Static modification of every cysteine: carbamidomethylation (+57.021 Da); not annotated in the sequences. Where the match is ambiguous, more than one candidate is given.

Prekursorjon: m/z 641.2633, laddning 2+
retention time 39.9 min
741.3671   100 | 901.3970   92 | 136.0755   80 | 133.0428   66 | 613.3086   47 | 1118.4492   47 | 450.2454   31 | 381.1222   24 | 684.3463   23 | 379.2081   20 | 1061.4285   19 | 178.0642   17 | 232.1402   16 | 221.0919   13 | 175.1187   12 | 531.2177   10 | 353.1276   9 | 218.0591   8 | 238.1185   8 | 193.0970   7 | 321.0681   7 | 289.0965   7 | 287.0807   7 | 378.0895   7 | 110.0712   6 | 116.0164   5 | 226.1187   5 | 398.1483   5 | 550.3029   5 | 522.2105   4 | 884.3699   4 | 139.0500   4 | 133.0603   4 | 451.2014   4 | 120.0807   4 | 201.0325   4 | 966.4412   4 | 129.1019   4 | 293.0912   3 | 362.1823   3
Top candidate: YGCCGAYAFGR - very high
Theoretical neutral mass: 1280.5067 Da; Error: +4.2 ppm; Matched intensity: 89%; Cleavages seen: 10 of 10; Observed mass: 1280.512 Da
Interpreted peaks:
y7 741.3671
y8 901.3970
immonium Y 136.0755
immonium C(cam) 133.0428
y5 613.3086
y10 1118.4492
y4 450.2454
b3 381.1222
y6 684.3463
y3 379.2081
y9 1061.4285
y2 232.1402
b2 221.0919
y1 175.1187
y9²⁺ 531.2177
a3 353.1276
GC internal 218.0591
a2 193.0970
CC internal 321.0681
CGA internal 289.0965
GCC internal 378.0895
y8-NH3 884.3699
y8²⁺ 451.2014
immonium F 120.0807
y3-NH3 362.1823

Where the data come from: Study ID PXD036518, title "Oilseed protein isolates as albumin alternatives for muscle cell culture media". Experimental condition: organism: Brassica napus; material: rapeseed protein isolate; extract: alkaline extraction, acid precipitation, soluble at pH 7.2, ultrafiltration 3 kDa. Peptides were generated by digestion with trypsin. Fragmentation by HCD; spectra measured on Orbitrap Exploris 480.